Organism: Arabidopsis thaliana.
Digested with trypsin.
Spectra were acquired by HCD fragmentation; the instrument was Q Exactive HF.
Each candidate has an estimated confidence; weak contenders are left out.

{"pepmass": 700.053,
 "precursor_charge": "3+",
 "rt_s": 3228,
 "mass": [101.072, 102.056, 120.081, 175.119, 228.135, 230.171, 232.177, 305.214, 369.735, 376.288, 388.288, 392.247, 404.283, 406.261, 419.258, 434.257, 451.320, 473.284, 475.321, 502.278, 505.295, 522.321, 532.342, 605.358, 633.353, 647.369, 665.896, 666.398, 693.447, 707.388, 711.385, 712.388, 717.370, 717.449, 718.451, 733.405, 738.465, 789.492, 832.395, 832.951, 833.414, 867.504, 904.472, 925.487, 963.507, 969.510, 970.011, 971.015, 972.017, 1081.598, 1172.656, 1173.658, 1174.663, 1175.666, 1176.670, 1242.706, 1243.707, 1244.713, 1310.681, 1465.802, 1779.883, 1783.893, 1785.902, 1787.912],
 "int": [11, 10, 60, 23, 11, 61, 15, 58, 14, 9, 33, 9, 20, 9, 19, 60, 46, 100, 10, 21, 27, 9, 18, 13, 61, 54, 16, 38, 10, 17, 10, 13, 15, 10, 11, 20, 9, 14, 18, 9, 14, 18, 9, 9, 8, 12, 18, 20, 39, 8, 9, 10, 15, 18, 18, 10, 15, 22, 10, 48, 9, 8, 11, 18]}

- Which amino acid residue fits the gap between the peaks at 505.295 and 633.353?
  Measured gap 128.058 versus residue mass 128.059: a match to glutamine (Q).

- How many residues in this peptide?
  13 amino acid residues.

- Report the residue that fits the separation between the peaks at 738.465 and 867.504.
  The observed gap, 129.039, agrees with the residue mass of glutamate (E), 129.043.

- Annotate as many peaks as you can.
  [(101.072, "imm. Q"), (102.056, "imm. E"), (305.214, "intact tag"), (369.735, "y(3)^2"), (406.261, "a(1)"), (434.257, "b(1)"), (451.320, "y(1)"), (505.295, "b(2)"), (605.358, "a(3)"), (633.353, "b(3)"), (733.405, "y(10)^2"), (738.465, "y(3)"), (832.951, "y(12)^2"), (867.504, "y(4)"), (904.472, "b(6)"), (1081.598, "y(6)"), (1176.670, "y(7)-H2O"), (1465.802, "y(10)")]

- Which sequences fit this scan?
    [TMTpro]-EAQPSSIVDEMRK[TMTpro] 0.99

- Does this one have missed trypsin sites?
  1 altogether: after R12.

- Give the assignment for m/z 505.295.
  m/z 505.295 = b(2); the first 2 residues (EA), charge 1+.

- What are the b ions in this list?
  b1, b2, b3 and b6.